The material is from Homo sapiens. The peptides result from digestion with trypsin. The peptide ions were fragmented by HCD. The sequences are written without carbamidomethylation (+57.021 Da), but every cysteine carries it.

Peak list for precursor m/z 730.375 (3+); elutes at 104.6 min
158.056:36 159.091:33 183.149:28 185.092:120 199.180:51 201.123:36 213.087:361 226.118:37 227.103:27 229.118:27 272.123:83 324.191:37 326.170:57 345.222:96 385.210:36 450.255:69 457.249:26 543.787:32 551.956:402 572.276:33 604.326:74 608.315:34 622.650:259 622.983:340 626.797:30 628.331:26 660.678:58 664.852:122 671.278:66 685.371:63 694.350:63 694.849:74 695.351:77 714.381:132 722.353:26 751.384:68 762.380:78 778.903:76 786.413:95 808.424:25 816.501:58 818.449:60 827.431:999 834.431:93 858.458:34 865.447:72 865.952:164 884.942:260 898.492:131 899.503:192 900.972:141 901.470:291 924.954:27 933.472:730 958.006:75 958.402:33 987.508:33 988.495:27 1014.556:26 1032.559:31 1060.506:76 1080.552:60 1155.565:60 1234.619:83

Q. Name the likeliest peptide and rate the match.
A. [-17.0265]-QVLPDPEVLEAVGDRQDGLR (prob. 90%)

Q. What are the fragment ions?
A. 272.123: internal VGD, 324.191: b3, 326.170: internal LPD, 345.222: y3, 543.787: y10++, 608.315: y11++, 622.650: y17+++, 622.983: y17+++ isotope, 664.852: y12++, 714.381: y13++, 762.380: b7, 778.903: y14++, 827.431: y15++, 865.447: b16++, 884.942: y16++, 924.954: y17-NH3++, 933.472: y17++